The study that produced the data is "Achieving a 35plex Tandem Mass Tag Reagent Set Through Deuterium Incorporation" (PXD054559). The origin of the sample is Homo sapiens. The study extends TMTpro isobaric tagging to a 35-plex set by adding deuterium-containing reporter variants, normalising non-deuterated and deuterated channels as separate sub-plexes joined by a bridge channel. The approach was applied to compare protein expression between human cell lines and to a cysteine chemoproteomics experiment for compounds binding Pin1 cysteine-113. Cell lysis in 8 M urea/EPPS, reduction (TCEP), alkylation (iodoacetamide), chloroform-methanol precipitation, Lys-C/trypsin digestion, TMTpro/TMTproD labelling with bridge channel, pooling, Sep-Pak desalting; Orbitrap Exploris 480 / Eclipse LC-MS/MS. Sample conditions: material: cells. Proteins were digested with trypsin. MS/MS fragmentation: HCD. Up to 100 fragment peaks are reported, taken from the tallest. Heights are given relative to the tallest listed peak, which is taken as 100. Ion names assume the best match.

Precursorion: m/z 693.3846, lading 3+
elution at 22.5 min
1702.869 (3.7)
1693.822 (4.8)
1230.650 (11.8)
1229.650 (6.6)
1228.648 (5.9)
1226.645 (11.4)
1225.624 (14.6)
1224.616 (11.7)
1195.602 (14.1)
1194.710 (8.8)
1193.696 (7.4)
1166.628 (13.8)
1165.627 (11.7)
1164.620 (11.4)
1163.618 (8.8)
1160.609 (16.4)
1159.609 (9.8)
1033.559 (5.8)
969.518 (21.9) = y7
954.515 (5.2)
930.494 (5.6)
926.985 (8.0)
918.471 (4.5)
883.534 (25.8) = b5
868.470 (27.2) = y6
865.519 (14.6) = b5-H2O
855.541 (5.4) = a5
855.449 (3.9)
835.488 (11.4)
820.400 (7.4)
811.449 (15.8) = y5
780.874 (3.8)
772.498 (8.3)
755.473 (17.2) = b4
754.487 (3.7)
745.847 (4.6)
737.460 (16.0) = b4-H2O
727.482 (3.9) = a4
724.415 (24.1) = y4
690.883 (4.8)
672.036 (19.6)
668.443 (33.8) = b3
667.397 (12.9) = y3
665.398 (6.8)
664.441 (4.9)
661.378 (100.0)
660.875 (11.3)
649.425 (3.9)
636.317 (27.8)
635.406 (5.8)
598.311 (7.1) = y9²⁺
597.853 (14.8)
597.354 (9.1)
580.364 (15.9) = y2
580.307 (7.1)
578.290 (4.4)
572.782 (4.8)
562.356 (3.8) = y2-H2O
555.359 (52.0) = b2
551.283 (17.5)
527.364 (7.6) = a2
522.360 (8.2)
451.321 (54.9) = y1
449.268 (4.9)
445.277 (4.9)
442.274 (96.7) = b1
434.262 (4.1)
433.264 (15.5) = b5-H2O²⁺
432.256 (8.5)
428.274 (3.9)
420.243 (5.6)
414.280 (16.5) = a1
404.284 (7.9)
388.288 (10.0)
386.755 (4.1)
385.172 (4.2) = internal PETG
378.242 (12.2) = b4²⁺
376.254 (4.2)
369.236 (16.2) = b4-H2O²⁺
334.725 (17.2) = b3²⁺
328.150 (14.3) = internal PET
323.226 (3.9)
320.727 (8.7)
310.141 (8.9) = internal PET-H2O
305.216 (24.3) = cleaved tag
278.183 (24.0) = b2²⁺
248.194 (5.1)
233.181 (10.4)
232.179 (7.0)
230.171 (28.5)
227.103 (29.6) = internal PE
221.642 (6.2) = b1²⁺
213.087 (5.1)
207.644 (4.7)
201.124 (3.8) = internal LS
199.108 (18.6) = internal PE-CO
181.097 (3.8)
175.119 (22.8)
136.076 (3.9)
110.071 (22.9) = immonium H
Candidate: (tmtpro)-HILSQPETGSGSEK(tmtpro)
ID confidence: 99%
Share of listed intensity explained: 51%; Bonds covered: 12 of 13; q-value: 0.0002; From protein: RWD domain-containing protein 3 (RWDD3, Q9Y3V2); Position in protein: 113-126; Protein's organism: Homo sapiens; Order not fixed by the main ion series: P6-E7